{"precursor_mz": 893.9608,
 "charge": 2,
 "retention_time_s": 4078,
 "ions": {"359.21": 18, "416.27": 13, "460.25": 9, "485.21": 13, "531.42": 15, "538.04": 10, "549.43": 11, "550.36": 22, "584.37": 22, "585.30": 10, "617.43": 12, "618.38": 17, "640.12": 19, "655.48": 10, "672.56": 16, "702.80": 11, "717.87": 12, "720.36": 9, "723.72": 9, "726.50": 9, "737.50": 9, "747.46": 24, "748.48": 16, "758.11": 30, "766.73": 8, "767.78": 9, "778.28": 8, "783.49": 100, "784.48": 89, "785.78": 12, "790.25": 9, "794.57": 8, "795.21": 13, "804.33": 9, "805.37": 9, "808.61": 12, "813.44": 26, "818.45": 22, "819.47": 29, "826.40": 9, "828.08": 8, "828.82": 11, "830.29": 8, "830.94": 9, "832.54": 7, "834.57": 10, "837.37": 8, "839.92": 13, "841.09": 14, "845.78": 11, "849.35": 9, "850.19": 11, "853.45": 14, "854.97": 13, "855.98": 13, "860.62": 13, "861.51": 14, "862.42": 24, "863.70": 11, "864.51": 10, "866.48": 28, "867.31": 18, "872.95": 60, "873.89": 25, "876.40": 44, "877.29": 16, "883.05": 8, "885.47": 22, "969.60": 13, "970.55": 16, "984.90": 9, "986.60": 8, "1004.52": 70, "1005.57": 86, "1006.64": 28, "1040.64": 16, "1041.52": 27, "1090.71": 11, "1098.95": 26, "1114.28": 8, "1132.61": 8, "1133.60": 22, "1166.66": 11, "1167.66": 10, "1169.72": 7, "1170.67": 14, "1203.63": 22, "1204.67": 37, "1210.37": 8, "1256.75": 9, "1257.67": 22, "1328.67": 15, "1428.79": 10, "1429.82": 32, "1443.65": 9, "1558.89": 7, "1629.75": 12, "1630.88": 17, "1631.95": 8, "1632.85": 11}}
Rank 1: (tmt)-ETASEAADGAAPAAGLR (99%)
Chemical formula: C71[13C]4H124N21[15N]O28
Matched intensity: 25%
Protein: Nucleoprotein TPR (Tpr, F6ZDS4)
Protein's organism: Mus musculus
Observed mass: 1785.907 Da
Peak annotations:
359.21 b1
416.27 y4
460.25 b2
531.42 b3
584.37 y6
585.30 y6 13C
618.38 b4
655.48 y7
726.50 y8
747.46 b5
783.49 y9
818.45 b6
861.51 a7
969.60 y11
986.60 b8-H2O
1004.52 b8
1040.64 y12
1132.61 b10
1169.72 y13
1203.63 b11
1256.75 y14
1428.79 y16

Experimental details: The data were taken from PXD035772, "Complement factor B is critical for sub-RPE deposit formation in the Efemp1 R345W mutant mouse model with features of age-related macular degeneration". Taxonomy: Mus musculus. Enzyme used for proteolysis: trypsin. MS instrument: Orbitrap Fusion Lumos | fragmentation: CID. Expect fragment mass errors of up to 0.5 m/z.